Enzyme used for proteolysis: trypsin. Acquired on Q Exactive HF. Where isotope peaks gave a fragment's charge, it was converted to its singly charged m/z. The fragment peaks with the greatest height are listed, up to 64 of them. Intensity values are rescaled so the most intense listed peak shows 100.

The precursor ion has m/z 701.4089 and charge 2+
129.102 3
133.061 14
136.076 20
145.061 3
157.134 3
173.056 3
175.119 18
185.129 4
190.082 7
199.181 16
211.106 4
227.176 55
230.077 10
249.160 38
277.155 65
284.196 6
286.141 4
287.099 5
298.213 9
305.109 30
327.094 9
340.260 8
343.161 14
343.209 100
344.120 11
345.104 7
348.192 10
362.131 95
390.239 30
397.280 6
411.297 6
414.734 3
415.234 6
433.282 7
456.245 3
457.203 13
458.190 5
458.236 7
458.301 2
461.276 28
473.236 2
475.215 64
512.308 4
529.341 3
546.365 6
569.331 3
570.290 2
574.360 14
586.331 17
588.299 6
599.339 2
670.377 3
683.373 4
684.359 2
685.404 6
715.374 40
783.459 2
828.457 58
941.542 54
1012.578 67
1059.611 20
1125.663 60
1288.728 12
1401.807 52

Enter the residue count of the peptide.
12 residues in total.

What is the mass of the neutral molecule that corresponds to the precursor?
In daltons, 1400.803, from (m/z − 1.00728) × 2.

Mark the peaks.
175.119 -> y1 +R; 343.209 -> y3 +PA; 458.236 -> y4 +D; 586.331 -> y5 +K; 715.374 -> y6 +E; 828.457 -> y7 +I; 414.734 -> y7^2; 941.542 -> y8 +L; 1012.578 -> y9 +A; 1125.663 -> y10 +L; 1288.728 -> y11 +Y; 277.155 -> b2 +LY; 390.239 -> b3 +L; 461.276 -> b4 +A; 574.360 -> b5 +L; 1059.611 -> b9; 249.160 -> a2; 433.282 -> a4; 546.365 -> a5; 1401.807 -> precursor; 157.134 -> int LA-CO; 185.129 -> int LA; 199.181 -> int LI-CO; 227.176 -> int LI; 298.213 -> int LAL; 348.192 -> int YLA; 411.297 -> int LALI; 136.076 -> immonium Y

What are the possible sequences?
LYLALIEKDPAR [99%]

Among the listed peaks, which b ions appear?
b2, b3, b4, b5 and b9.

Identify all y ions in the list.
y1, y3, y4, y5, y6, y7, y8, y9, y10 and y11.

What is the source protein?
ABC-1 domain-containing protein (NCAV_0011, A0A2K5ANJ2), residues 325 to 336.

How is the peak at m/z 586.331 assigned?
Ion y5 is the peak at m/z 586.331: the last 5 residues (KDPAR), charge 1+.